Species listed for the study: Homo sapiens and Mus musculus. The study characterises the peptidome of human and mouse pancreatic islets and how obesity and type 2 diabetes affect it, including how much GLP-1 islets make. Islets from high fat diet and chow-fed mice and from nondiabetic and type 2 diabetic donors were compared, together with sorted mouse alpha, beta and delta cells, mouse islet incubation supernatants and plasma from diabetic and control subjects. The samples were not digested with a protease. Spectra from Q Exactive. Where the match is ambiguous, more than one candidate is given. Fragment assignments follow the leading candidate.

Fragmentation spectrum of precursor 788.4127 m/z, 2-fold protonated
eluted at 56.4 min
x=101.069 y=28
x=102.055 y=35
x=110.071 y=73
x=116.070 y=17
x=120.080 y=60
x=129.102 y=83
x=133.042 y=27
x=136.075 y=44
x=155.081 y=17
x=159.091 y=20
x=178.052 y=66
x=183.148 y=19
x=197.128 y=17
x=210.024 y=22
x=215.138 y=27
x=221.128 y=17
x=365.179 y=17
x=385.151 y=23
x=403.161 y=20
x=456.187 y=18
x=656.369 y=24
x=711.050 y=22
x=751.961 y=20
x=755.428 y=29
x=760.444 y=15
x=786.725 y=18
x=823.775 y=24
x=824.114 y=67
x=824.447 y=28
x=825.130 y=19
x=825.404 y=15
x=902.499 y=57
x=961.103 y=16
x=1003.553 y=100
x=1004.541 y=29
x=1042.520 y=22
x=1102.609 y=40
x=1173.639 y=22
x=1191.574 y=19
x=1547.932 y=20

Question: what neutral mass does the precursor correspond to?
Multiplying (m/z − 1.00728) by 2 gives a neutral mass of 1574.811 Da.

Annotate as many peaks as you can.
a1 (102.055), imm. F (120.080), imm. C(cam) (133.042), a2 (215.138), b3-H2O (385.151), b3 (403.161), b4-H2O (456.187), y6 (656.369), y7 (755.428), y8 (902.499), y9 (1003.553), y10 (1102.609), y11 (1173.639), b10 (1191.574)

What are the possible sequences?
- ELC(cam)AVTFVDRPVIG [firm]